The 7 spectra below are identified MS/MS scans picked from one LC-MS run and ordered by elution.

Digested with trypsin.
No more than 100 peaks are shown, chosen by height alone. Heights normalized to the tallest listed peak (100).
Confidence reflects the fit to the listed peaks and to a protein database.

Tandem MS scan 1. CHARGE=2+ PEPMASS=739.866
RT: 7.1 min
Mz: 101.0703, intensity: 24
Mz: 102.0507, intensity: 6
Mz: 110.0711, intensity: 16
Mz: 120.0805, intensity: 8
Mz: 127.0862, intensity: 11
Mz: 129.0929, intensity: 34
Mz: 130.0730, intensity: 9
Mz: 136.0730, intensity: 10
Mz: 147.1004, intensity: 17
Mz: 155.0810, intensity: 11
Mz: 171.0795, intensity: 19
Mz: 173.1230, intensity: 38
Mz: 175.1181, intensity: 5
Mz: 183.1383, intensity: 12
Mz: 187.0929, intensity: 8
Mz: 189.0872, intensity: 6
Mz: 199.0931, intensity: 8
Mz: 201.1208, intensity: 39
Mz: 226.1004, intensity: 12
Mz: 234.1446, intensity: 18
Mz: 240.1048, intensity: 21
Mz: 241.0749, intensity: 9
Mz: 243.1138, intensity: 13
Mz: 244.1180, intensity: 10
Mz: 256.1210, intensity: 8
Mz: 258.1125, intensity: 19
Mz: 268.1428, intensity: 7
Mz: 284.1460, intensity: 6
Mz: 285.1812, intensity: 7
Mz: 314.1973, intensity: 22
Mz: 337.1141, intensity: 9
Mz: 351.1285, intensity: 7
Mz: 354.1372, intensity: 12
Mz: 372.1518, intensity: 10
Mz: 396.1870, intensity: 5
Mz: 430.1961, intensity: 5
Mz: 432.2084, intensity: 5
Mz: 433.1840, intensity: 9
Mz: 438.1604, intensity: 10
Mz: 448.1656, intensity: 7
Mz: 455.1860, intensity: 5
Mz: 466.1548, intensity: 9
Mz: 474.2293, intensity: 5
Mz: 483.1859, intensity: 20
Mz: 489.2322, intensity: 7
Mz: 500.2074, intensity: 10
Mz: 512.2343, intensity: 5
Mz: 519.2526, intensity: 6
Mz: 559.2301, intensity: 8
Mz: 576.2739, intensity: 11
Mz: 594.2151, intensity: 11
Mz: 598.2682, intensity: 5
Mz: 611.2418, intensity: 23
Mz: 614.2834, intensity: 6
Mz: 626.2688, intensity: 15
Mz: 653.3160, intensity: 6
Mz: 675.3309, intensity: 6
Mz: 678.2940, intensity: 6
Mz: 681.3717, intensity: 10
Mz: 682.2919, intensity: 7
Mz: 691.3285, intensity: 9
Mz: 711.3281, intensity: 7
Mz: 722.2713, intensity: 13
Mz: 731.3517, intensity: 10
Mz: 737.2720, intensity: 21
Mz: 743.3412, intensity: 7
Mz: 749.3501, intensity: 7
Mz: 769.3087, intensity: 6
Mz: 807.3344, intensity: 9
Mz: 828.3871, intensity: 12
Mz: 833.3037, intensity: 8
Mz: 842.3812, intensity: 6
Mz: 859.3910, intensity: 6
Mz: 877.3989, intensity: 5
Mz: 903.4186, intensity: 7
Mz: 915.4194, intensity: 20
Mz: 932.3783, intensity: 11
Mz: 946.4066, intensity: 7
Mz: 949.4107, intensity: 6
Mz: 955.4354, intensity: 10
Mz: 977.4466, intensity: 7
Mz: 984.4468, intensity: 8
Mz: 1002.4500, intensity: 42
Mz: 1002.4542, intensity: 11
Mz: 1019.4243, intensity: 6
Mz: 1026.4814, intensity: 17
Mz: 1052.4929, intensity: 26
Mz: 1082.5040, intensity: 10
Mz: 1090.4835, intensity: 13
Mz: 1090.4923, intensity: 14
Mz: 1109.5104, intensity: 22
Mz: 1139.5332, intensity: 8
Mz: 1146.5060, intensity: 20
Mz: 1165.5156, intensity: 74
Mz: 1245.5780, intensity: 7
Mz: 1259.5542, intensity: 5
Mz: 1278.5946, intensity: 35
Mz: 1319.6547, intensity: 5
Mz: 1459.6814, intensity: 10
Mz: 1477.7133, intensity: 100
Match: SLIYSSHDQDVSK
Match confidence: 0.90
Alternatives: none close
Chemical formula: C63H99N17O24; Residues the ladder does not order: S1-L2, Q9-D10, S12-K13
Fragment assignments: y10 1165.5156; y9 1002.4500; b2 201.1208; y11 1278.5946; immonium Q 101.0703; b10 1146.5060; y8 915.4194; y2 234.1446; immonium H 110.0711; y7 828.3871; p-17^2+ 731.3517; immonium Y 136.0730; y6 691.3285; y9-18 984.4468; b11 1245.5780; b8 903.4186; b11-18^2+ 614.2834; QDVS internal 430.1961

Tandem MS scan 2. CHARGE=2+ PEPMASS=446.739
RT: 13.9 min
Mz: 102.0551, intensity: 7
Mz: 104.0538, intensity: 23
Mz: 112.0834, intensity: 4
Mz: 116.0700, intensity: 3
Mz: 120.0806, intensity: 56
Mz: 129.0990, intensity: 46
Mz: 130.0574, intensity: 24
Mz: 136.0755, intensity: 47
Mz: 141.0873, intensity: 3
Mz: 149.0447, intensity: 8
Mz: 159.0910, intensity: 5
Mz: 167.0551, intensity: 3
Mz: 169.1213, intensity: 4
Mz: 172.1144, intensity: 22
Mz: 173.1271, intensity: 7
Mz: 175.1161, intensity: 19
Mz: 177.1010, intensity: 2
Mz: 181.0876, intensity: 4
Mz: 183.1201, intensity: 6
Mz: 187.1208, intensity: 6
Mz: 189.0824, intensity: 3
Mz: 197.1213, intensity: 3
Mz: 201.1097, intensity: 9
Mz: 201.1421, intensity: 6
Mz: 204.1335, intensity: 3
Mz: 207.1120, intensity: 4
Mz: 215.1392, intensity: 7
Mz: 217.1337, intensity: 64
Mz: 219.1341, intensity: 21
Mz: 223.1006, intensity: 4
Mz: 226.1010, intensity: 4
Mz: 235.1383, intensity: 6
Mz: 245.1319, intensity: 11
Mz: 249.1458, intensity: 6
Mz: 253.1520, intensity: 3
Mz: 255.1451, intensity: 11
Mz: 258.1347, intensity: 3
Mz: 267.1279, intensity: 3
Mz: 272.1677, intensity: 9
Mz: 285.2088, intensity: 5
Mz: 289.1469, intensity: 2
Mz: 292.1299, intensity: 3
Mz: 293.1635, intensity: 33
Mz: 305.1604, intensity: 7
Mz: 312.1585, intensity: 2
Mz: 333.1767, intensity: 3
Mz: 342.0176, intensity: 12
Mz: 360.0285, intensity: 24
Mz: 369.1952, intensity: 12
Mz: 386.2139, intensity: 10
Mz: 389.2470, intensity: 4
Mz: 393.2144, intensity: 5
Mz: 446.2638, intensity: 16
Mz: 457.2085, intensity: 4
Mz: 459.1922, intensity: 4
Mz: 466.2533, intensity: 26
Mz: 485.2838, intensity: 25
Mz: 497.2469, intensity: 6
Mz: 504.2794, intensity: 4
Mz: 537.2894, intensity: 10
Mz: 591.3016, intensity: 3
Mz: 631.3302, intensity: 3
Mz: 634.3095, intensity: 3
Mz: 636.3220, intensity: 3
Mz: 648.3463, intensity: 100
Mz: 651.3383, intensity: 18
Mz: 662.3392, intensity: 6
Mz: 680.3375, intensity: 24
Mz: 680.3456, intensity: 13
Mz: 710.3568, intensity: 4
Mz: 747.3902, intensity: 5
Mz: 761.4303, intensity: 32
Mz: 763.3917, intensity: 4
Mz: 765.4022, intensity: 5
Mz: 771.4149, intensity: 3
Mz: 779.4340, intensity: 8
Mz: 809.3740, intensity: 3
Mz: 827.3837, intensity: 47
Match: MLYVNPR
Match confidence: 0.99
Alternatives: none close
Chemical formula: C40H65N11O10S; Cleavage: one end was not made by the enzyme; Residues the ladder does not order: none
Fragment assignments: y5 648.3463; a2 217.1337; immonium Y 136.0755; y6 761.4303; y4 485.2838; immonium M 104.0538; y1 175.1161; b2 245.1319; y2-17 255.1451; y3 386.2139; y2 272.1677

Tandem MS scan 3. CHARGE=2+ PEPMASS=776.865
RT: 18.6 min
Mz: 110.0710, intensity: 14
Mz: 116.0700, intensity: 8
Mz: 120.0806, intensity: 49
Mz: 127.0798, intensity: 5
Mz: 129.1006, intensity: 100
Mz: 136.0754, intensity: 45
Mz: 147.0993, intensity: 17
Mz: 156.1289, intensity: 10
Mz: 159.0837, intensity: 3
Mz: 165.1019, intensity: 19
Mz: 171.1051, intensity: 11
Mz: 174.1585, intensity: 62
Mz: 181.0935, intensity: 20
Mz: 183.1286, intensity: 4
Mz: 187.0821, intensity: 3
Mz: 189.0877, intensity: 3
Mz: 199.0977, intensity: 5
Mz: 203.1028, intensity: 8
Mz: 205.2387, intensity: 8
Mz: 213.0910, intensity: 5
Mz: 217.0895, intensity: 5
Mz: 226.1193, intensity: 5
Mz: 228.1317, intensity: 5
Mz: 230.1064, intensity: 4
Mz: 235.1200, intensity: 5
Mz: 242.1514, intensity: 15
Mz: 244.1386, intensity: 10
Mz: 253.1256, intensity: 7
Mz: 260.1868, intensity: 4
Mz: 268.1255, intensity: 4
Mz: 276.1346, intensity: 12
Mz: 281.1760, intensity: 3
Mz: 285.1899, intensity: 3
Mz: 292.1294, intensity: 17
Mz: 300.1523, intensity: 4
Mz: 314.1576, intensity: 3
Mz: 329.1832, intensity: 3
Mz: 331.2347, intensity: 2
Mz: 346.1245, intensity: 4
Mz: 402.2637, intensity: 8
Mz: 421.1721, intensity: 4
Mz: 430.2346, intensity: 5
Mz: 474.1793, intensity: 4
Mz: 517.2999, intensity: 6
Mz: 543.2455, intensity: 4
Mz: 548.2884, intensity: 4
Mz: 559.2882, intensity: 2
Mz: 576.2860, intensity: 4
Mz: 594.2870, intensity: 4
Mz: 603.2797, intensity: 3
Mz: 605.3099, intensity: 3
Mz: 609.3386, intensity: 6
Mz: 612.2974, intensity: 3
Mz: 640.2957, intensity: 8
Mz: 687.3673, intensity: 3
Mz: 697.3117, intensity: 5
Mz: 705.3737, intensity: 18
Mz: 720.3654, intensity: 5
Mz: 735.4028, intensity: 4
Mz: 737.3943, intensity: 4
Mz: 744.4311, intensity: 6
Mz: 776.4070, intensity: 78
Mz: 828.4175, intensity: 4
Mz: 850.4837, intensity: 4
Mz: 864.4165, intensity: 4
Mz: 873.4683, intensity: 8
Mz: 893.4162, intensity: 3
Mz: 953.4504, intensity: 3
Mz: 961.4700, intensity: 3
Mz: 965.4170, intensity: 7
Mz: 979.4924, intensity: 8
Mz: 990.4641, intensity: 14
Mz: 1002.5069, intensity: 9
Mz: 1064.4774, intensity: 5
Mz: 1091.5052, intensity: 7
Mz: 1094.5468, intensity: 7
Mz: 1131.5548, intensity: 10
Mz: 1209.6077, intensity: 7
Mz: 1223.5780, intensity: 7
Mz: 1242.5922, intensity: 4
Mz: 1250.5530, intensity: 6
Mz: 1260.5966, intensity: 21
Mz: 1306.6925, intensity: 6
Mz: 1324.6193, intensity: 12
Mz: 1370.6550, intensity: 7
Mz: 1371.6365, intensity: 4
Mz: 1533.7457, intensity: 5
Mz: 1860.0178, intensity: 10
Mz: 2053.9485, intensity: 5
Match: YQEEEENIDAAIK selected as M+1
Match confidence: 0.99
Alternatives: none close
Chemical formula: C66H102N16O27; Residues the ladder does not order: Y1-Q2, N7-I8, D9-A10, A11-K13
Fragment assignments: y1-18 129.1006; immonium Y 136.0754; y11 1260.5966; b2 292.1294; y10 1131.5548; y9 1002.5069; y8 873.4683; y12-18 1370.6550; y7 744.4311; y5 517.2999; y11-18 1242.5922; b3 421.1721; y12-17 1371.6365; y3 331.2347

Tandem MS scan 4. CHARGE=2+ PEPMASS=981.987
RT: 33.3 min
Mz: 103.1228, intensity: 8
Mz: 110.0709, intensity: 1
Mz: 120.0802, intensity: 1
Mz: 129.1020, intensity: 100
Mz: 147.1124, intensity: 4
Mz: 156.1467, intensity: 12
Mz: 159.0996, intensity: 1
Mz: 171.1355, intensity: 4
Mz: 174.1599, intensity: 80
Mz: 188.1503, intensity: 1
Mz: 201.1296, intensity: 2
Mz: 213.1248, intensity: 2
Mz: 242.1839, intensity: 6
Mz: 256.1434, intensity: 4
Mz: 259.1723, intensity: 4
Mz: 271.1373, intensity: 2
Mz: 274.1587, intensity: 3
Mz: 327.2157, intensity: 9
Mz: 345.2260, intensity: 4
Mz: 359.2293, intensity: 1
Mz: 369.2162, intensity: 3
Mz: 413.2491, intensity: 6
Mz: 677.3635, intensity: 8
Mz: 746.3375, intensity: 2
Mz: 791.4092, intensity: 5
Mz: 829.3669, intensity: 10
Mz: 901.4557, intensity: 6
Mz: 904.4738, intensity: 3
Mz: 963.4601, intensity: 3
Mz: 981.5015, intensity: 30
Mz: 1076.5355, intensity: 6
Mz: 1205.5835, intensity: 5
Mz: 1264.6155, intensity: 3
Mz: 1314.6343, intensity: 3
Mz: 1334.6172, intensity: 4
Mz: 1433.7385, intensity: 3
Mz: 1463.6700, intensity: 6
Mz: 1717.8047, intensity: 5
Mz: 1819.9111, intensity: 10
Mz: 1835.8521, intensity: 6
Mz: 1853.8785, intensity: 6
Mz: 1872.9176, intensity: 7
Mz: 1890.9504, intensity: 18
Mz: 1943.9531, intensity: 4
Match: VSSLIEEEGDINPQYAAK
Match confidence: 0.90
Alternatives: none close
Chemical formula: C85H135N21O32; Cleavage: one end was not made by the enzyme; Residues the ladder does not order: V1-I5, G9-D10, P13-A17
Fragment assignments: y1-18 129.1020; y6 677.3635; y10 1076.5355; y13 1463.6700; y7 791.4092; y11 1205.5835; y1 147.1124; y12 1334.6172; y8 904.4738; b4-18 369.2162

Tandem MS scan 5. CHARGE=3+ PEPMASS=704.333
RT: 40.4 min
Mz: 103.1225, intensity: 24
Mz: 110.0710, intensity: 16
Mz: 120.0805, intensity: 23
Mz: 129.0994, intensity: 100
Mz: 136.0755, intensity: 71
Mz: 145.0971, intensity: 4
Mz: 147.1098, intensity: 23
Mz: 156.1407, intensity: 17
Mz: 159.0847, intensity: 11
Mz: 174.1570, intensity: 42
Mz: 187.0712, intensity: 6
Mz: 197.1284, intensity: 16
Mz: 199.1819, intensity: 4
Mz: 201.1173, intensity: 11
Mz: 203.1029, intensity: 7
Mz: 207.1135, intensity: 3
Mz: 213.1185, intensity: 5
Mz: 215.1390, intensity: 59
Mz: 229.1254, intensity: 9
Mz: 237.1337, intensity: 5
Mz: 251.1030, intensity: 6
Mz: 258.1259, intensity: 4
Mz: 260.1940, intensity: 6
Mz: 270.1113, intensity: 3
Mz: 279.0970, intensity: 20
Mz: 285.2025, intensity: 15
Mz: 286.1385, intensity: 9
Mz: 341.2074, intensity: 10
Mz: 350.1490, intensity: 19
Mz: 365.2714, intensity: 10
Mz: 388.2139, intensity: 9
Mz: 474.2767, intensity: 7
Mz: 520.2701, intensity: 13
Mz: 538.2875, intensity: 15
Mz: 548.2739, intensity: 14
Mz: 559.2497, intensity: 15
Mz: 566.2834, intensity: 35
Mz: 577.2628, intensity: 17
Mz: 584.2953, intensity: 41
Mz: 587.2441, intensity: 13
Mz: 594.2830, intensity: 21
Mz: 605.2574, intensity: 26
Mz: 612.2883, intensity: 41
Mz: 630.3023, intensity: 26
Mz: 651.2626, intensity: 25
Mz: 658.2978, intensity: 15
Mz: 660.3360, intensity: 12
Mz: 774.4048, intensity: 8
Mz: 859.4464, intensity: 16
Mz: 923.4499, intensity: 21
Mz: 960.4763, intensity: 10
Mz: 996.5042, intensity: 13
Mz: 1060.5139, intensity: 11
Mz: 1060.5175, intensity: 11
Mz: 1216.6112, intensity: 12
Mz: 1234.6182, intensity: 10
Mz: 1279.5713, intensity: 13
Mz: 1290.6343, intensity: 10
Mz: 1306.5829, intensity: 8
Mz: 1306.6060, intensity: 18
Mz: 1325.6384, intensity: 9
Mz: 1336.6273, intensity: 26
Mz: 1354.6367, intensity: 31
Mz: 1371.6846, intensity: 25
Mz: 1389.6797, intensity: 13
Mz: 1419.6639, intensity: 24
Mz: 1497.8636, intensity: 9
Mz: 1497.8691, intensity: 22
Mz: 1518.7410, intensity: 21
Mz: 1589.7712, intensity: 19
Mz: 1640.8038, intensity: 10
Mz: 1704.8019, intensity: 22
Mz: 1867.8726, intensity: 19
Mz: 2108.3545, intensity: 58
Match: EIYDAVLDMHSTAM[Oxidation]EQIK selected as M+1
Match confidence: 0.99
Alternatives: none close
Chemical formula: C90H144N22O32S2; Residues the ladder does not order: E1-I2, D8-M9, S11-Q16, I17-K18
Fragment assignments: immonium Y 136.0755; a2 215.1390; y12 1419.6639; y15 1704.8019; y13 1518.7410; y8 923.4499; b10^2+ 594.2830; y14 1589.7712; y16 1867.8726; immonium H 110.0710; y9 1060.5139; y15-64 1640.8038; DAV internal 286.1385; y11 1306.5829; y2 260.1940

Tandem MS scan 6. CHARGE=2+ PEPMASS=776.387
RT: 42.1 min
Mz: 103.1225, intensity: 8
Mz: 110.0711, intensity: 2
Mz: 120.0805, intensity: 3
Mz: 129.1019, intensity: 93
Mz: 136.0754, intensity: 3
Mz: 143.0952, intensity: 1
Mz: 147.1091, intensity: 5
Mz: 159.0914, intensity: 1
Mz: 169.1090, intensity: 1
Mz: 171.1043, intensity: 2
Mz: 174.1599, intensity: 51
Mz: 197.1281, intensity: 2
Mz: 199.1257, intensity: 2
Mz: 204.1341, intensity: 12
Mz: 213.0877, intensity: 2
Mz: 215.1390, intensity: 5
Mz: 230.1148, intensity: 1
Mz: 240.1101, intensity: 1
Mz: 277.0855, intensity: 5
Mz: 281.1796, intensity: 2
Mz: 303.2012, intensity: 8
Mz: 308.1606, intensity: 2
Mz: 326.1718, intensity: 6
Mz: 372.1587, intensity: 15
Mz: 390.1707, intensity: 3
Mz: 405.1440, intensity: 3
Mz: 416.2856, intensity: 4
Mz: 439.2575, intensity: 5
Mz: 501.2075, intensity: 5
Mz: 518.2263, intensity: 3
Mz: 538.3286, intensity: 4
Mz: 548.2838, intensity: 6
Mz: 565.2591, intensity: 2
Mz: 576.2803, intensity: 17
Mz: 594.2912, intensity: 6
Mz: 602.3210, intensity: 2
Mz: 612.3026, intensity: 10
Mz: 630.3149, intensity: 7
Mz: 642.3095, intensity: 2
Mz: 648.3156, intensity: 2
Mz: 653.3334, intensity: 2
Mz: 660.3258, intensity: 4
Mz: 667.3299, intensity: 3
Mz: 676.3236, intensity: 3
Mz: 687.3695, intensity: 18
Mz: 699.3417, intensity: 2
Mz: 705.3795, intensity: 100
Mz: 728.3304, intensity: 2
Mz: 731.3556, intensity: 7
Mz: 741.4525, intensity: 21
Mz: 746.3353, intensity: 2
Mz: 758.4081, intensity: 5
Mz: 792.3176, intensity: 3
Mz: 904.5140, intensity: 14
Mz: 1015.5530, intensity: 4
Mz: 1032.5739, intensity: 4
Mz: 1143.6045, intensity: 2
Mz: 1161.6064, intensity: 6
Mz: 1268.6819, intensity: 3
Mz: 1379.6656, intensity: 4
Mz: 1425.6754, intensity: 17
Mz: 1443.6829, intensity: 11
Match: ELM[Oxidation]EQYPDLLVGK selected as M+1
Match confidence: 0.90
Alternatives: none close
Chemical formula: C69H111N15O23S; Residues the ladder does not order: E1-M3, P7-L9, G12-K13
Fragment assignments: y1-18 129.1019; y7 741.4525; b3-18 372.1587; y8 904.5140; y2 204.1341; y3 303.2012; b3-64 326.1718; y10 1161.6064; b4-18 501.2075; a2 215.1390; y9 1032.5739; y4 416.2856; y9-17 1015.5530; b3 390.1707; immonium Y 136.0754; b6-18 792.3176; y10-18 1143.6045; b6-64 746.3353

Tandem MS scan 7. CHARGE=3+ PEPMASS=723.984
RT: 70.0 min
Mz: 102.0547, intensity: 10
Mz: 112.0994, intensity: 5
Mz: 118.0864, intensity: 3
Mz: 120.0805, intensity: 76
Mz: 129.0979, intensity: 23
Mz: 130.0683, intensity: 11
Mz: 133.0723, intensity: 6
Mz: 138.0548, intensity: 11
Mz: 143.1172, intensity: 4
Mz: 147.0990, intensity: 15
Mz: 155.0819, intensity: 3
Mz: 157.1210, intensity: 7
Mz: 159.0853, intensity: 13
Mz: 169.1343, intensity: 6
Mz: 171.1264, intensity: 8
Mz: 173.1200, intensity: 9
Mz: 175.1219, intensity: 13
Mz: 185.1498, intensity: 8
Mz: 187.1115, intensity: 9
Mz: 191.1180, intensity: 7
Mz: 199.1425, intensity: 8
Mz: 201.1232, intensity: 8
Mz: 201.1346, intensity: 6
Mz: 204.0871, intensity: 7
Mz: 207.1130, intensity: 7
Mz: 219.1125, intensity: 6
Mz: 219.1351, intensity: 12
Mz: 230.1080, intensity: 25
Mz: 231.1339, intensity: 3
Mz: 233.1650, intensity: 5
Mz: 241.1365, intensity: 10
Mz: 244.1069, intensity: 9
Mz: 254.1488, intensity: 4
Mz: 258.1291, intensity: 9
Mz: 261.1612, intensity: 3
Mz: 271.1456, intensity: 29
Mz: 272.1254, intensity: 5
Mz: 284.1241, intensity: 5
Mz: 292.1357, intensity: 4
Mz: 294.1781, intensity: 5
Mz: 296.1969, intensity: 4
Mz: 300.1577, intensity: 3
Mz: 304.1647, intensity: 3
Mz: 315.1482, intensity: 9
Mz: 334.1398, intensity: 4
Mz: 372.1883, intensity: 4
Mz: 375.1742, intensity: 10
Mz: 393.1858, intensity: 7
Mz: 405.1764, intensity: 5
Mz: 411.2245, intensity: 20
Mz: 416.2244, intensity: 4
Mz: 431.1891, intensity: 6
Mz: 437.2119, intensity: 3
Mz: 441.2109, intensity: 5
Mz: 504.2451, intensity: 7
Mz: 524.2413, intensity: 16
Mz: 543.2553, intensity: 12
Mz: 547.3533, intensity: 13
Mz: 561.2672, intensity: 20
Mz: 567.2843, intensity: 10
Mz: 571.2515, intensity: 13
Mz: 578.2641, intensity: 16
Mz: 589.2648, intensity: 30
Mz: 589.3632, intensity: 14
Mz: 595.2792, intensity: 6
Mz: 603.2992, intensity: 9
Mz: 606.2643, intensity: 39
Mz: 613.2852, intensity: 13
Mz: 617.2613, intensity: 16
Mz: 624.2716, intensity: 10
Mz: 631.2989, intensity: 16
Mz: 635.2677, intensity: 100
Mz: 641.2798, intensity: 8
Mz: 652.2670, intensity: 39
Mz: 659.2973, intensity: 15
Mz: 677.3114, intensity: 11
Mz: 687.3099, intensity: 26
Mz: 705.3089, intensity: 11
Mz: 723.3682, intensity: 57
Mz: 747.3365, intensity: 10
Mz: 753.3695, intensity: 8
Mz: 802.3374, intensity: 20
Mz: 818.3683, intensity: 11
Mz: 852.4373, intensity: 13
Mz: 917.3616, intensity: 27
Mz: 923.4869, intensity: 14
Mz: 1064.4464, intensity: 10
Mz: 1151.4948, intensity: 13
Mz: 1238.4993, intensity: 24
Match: FADAVNEALSSFDDYSFDR selected as M+1
Match confidence: 0.99
Alternatives: none close
Chemical formula: C96H133N23O35; Residues the ladder does not order: F1-A2, N6-E7, S10-F12, F17-D18
Fragment assignments: immonium F 120.0805; y7 917.3616; y5 687.3099; y10 1238.4993; y6 802.3374; y4 524.2413; y1 175.1219; b8 818.3683; immonium E 102.0547; b7 747.3365; a2 191.1180; b5 504.2451; b2 219.1125; b4 405.1764; b3 334.1398; y3 437.2119